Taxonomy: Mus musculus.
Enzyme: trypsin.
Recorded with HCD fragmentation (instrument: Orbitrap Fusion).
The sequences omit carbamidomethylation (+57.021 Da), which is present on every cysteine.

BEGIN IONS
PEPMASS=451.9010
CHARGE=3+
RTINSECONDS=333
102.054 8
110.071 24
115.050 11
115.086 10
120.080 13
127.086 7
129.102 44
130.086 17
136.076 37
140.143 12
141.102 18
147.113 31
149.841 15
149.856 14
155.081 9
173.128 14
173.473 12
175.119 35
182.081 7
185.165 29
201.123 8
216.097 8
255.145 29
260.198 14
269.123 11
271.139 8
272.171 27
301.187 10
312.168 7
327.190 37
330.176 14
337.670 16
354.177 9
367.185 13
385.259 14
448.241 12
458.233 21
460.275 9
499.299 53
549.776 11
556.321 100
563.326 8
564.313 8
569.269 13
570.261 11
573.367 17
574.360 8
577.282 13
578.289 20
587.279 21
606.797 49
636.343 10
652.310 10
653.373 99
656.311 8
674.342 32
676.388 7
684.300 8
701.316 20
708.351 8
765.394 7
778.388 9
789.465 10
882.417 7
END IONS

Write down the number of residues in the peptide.
11 residues long.

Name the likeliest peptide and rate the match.
K[GG]SQENPGNLPR - 0.99

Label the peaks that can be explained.
102.054	imm(E)
127.086	int(PG-CO)
155.081	int(PG)
175.119	y1
216.097	int(SQ)
255.145	y2-NH3
269.123	int(NPG)
272.171	y2
312.168	b2-H2O
327.190	y6²⁺
330.176	b2
385.259	y3
458.233	b3
499.299	y4
556.321	y5
569.269	b4-H2O
587.279	b4
636.343	y6-NH3
653.373	y6
684.300	b5-NH3
701.316	b5

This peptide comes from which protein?
Protein FAM234A (Fam234a, Q8C0Z1), residues 20 to 30.

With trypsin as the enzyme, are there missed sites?
None were missed.

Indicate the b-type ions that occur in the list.
b2, b3, b4 and b5.